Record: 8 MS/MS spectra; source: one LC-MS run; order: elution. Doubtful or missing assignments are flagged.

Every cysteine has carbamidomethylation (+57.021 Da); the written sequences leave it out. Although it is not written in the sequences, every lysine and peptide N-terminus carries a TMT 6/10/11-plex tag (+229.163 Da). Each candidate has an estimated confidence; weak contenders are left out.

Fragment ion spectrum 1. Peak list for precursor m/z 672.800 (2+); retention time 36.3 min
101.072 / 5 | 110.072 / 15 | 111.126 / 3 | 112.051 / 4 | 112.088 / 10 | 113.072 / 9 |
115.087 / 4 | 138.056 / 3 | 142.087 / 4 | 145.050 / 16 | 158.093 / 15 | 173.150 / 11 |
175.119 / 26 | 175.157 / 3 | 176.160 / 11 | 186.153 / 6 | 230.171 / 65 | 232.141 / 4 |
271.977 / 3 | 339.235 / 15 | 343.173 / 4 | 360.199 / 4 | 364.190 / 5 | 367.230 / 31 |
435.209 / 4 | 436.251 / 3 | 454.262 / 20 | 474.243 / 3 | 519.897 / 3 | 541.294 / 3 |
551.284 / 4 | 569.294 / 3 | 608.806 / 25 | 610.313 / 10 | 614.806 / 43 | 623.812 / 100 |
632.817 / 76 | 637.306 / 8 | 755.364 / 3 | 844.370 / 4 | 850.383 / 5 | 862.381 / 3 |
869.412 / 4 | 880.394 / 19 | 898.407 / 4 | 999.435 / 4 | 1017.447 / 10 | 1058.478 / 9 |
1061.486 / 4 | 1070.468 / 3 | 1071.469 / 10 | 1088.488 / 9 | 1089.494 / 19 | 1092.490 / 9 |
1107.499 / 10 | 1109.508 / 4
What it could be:
- HSSS(ph)YNQGR 95%
Modified residues: phosphorylation on S4
Formula: C49[13C]4H83N17[15N]O21P
Theoretical neutral mass: 1343.5822 Da
Explained intensity: 50%
Observed mass: 1343.585 Da
Fragment annotation: Q immonium at 101.072, H immonium at 110.072, R-NH3 immonium at 112.088, y1-NH3 at 158.093, y1 at 175.119, tag ion at 230.171, y2 at 232.141, a1 at 339.235, y3-NH3 at 343.173, y3 at 360.199, b1 at 367.230, b2-H2O at 436.251, b2 at 454.262, y4 at 474.243, b3 at 541.294, b4-H3PO4 at 610.313, parent-H3PO4++ at 623.812, y5 at 637.306, y8-H3PO4 at 880.394

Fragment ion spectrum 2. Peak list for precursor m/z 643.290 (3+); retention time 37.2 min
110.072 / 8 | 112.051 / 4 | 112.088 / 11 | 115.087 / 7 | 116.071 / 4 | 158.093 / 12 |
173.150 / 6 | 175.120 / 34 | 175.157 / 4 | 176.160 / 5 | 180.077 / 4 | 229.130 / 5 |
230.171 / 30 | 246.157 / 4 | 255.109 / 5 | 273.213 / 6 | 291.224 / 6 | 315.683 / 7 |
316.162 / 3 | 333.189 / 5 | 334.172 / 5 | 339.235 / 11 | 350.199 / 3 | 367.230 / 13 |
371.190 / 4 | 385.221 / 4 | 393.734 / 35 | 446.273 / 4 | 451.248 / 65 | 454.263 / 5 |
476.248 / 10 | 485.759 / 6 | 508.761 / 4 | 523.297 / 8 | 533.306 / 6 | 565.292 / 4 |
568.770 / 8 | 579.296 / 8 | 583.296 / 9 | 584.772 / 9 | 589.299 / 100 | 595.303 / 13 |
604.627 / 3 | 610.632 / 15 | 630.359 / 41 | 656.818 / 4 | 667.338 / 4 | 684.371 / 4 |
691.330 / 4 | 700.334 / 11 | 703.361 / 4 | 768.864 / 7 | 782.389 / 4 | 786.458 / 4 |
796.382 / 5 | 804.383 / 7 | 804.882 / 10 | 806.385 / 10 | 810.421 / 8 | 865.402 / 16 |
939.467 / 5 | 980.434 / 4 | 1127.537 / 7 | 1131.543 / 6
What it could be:
- HSS(ph)GSM(ox)DDRPSISAR 60%
- HSSGS(ph)M(ox)DDRPSISAR 35%
Observed mass: 1926.848 Da
Fragment annotation under the best match: H immonium at 110.072, R-NH3 immonium at 112.088, y1-NH3 at 158.093, y1 at 175.120, y2-NH3 at 229.130, tag ion at 230.171, y2 at 246.157, y6++ at 315.683, y3-NH3 at 316.162, y3 at 333.189, b5-H3PO4++ at 334.172, a1 at 339.235, b1 at 367.230, y7-NH3++ at 385.221, y7++ at 393.734, y4 at 446.273, y8++ at 451.248, b2 at 454.263, y9++ at 508.761, y5 at 533.306, parent-H3PO4+++ at 610.632, y6 at 630.359, b5-H3PO4 at 667.338, y7 at 786.458

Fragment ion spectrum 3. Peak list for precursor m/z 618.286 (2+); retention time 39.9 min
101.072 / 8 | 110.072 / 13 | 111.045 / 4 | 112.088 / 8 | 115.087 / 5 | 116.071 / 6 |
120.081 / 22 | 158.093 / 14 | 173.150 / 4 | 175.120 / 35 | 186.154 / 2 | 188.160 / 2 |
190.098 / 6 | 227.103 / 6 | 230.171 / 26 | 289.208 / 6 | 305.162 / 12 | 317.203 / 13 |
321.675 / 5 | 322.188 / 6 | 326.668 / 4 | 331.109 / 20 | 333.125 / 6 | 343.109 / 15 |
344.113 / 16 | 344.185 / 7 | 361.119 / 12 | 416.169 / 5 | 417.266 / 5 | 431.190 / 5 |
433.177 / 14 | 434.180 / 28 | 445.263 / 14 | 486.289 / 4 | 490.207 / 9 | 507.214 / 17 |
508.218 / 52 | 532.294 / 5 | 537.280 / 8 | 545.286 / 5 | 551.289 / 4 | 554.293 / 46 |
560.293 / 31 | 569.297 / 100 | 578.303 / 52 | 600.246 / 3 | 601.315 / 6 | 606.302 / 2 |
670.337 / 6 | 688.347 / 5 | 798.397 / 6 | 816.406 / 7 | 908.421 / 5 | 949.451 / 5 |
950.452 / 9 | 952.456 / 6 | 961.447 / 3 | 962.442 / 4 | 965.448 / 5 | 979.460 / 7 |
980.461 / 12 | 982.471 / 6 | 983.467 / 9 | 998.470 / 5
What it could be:
- SQSS(ph)SQFR 95%
Modified residues: phosphorylation on S4
Formula: C45[13C]4H80N14[15N]O20P
Theoretical neutral mass: 1234.5546 Da
Explained intensity: 38%
Observed mass: 1234.557 Da
Fragment annotation: Q immonium at 101.072, R-NH3 immonium at 112.088, F immonium at 120.081, y1-NH3 at 158.093, y1 at 175.120, tag ion at 230.171, a1 at 289.208, y2-NH3 at 305.162, b1 at 317.203, y2 at 322.188, a2 at 417.266, b2 at 445.263, b3 at 532.294, y4 at 537.280, parent-H3PO4++ at 569.297, b4-H3PO4 at 601.315, y5-H3PO4 at 606.302, b5-H3PO4 at 688.347, b6-H3PO4 at 816.406

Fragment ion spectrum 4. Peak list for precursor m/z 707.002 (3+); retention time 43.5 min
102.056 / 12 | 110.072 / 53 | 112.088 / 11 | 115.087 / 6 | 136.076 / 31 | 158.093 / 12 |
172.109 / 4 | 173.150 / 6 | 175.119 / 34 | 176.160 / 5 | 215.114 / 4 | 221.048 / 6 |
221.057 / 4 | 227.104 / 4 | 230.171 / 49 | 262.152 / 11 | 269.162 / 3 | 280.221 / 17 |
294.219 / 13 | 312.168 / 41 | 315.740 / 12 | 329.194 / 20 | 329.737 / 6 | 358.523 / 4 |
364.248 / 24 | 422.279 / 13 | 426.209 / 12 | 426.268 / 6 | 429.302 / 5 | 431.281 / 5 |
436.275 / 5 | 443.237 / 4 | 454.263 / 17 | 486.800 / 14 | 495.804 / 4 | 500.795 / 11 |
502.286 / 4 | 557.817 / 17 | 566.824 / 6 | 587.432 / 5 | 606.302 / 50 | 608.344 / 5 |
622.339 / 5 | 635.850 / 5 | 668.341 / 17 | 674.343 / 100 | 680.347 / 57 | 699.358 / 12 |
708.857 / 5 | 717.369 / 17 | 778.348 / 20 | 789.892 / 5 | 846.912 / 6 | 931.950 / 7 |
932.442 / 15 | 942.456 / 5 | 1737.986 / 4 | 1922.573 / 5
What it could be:
- KAS(ph)GSENEGDYNPGR 90%
- KASGS(ph)ENEGDYNPGR 10%
Modified residues: phosphorylation on S3
Formula: C79[13C]8H138N23[15N]2O34P
Theoretical neutral mass: 2117.9785 Da
Explained intensity: 58%
Observed mass: 2117.984 Da
Fragment annotation under the best match: E immonium at 102.056, R-NH3 immonium at 112.088, Y immonium at 136.076, y1-NH3 at 158.093, y1 at 175.119, y2-NH3 at 215.114, tag ion at 230.171, b1++ at 294.219, y3-NH3 at 312.168, y3 at 329.194, b2++ at 329.737, b3-H3PO4++ at 364.248, y4-NH3 at 426.209, b5-H3PO4++ at 436.275, y4 at 443.237, b6-H3PO4++ at 500.795, b7-H3PO4++ at 557.817, b1 at 587.432, y5 at 606.302, b8-H3PO4++ at 622.339, parent-H3PO4+++ at 674.343, y7 at 778.348, b11-H3PO4++ at 789.892, b12-H3PO4++ at 846.912

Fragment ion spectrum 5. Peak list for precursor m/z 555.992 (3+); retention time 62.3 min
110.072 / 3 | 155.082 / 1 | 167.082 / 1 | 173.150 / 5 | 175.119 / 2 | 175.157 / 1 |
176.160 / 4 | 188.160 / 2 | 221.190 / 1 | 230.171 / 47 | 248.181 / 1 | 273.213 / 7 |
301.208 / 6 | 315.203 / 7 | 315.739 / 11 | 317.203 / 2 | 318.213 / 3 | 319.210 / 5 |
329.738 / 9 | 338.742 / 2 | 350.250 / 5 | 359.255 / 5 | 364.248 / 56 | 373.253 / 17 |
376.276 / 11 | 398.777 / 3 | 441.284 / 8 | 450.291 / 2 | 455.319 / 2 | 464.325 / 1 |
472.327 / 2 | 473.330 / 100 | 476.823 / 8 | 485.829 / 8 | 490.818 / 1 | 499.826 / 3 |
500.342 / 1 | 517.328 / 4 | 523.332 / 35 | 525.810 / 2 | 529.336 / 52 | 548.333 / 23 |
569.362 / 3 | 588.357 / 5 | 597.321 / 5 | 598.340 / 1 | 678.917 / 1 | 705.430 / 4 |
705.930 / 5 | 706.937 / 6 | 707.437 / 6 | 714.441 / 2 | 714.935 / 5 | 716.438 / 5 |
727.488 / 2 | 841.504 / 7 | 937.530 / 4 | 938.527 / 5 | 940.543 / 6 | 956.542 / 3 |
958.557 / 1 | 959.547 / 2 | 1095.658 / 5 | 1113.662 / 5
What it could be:
- AKS(ph)PGVDPK 99%
Modified residues: phosphorylation on S3
Formula: C63[13C]12H128N14[15N]3O22P
Theoretical neutral mass: 1664.9471 Da
Explained intensity: 59%
Observed mass: 1664.954 Da
Fragment annotation: int PG at 155.082, tag ion at 230.171, a1 at 273.213, b1 at 301.208, b2++ at 329.738, b3-H3PO4++ at 364.248, y1 at 376.276, b5-H3PO4++ at 441.284, y2-H2O at 455.319, y2 at 473.330, b6-H3PO4++ at 490.818, parent-H3PO4+++ at 523.332, b7-H3PO4++ at 548.333, y3 at 588.357, b7++ at 597.321, b3-H3PO4 at 727.488, y6 at 841.504, b7-H3PO4 at 1095.658

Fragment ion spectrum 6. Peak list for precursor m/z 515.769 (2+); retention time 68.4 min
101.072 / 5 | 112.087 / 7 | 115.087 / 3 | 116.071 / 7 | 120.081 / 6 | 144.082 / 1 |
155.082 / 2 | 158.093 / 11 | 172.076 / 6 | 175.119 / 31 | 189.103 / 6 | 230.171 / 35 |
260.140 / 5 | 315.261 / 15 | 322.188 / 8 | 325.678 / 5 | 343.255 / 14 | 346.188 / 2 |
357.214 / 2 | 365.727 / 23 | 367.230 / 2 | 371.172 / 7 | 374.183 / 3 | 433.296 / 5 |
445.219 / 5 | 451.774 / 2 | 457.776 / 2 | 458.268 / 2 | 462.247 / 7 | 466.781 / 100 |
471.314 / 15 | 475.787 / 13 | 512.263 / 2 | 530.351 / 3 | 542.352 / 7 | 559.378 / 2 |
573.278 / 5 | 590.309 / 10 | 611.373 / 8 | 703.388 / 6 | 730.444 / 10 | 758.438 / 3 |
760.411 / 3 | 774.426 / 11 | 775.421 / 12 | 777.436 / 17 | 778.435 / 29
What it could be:
- AGLAS(ph)FR 95%
Modified residues: phosphorylation on S5
Formula: C40[13C]4H73N11[15N]O14P
Theoretical neutral mass: 1029.5211 Da
Explained intensity: 49%
Observed mass: 1029.523 Da
Fragment annotation: R-NH3 immonium at 112.087, F immonium at 120.081, y1-NH3 at 158.093, y1 at 175.119, tag ion at 230.171, y2 at 322.188, y4-H3PO4 at 462.247, parent-H3PO4++ at 466.781, b3 at 471.314, b4 at 542.352, b5-H3PO4 at 611.373, b6-H3PO4 at 758.438

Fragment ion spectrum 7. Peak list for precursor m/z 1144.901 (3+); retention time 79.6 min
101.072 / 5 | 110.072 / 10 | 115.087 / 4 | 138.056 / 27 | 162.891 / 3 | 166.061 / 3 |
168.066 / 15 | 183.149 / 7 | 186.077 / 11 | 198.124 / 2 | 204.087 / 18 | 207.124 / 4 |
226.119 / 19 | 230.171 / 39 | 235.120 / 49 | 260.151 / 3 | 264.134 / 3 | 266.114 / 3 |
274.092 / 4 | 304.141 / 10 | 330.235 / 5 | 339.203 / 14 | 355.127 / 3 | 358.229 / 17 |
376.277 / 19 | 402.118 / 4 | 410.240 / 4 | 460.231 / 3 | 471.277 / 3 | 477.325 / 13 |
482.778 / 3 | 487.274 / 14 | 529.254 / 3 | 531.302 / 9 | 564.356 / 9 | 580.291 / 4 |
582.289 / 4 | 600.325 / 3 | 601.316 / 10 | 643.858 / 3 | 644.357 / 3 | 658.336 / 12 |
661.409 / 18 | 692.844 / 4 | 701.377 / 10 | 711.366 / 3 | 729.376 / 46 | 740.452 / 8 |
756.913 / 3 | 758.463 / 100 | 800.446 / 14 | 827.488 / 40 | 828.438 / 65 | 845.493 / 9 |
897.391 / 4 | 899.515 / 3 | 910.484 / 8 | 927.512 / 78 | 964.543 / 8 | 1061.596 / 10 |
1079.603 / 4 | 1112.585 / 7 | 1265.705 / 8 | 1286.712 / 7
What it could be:
- QENGAVVPLQAGDGEEGPAPQPHS(ph)PPSTK 99%
Modified residues: phosphorylation on S24
Formula: C139[13C]8H233N38[15N]2O52P
Theoretical neutral mass: 3431.6764 Da
Explained intensity: 82%
Observed mass: 3431.681 Da
Fragment annotation: Q immonium at 101.072, H immonium at 110.072, int PQ-CO at 198.124, int PH-CO at 207.124, int PQ at 226.119, tag ion at 230.171, int PH at 235.120, a1 at 330.235, int PLQ at 339.203, b1 at 358.229, y1 at 376.277, int PHS(ph) at 402.118, int PLQA at 410.240, int PQPH at 460.231, y2 at 477.325, y7-H3PO4++ at 482.778, b2 at 487.274, y8-H3PO4++ at 531.302, y3 at 564.356, y8++ at 580.291, int PLQAGD at 582.289, b3 at 601.316, y10-H3PO4++ at 643.858, y10-H3PO4++ isotope at 644.357, b4 at 658.336, y4 at 661.409, y10++ at 692.844, a5 at 701.377, b5-H2O at 711.366, b5 at 729.376, y5-H2O at 740.452, y5 at 758.463, a6 at 800.446, y6-H3PO4 at 827.488, b6 at 828.438, a7 at 899.515, b7-NH3 at 910.484, b7 at 927.512, y7-H3PO4 at 964.543, y8-H3PO4 at 1061.596, b10 at 1265.705, y10-H3PO4 at 1286.712

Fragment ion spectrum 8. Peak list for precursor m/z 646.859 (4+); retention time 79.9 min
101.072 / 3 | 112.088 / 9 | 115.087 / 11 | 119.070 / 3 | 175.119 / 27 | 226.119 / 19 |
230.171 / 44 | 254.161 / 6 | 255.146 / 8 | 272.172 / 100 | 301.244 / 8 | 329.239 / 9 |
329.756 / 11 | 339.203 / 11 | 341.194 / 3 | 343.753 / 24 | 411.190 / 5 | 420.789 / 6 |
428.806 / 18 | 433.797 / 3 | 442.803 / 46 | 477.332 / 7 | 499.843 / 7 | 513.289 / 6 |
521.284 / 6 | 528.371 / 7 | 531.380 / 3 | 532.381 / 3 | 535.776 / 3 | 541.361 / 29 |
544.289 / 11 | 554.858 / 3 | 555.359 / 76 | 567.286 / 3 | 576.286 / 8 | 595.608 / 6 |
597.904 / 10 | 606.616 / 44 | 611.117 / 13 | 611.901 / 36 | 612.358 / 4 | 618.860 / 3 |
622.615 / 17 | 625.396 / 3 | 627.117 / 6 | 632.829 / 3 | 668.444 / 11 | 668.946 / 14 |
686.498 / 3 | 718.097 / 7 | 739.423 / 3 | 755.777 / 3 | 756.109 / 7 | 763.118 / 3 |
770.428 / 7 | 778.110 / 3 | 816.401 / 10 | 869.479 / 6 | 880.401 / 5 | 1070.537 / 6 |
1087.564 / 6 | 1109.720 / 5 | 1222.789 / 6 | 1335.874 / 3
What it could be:
- VKPTPQLLPPTDRPM(ox)S(ph)PR 98%
Modified residues: oxidation on M15 and phosphorylation on S16
Formula: C106[13C]8H193N28[15N]2O33PS
Theoretical neutral mass: 2583.4014 Da
Explained intensity: 62%
Observed mass: 2583.407 Da
Fragment annotation: Q immonium at 101.072, R-NH3 immonium at 112.088, y1 at 175.119, int PQ at 226.119, tag ion at 230.171, y2-H2O at 254.161, y2-NH3 at 255.146, y2 at 272.172, a1 at 301.244, b1 at 329.239, int PQL at 339.203, y3-H3PO4 at 341.194, b2++ at 343.753, int PPTD at 411.190, b4-H2O++ at 433.797, b4++ at 442.803, b6++ at 555.359, int PPTDR at 567.286, y10-H3PO4++ at 576.286, b7++ at 611.901, y11-H3PO4++ at 632.829, b8++ at 668.444, b8++ isotope at 668.946, b2 at 686.498, b6 at 1109.720, b7 at 1222.789, b8 at 1335.874

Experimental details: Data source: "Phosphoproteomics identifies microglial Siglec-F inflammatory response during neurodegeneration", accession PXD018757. Sampled organism(s): Mus musculus. Experimental condition: method: TMT labelled, phosphopeptide enrichment, LC-MS/MS. Peptides were produced with trypsin as the protease. Fragmented by HCD.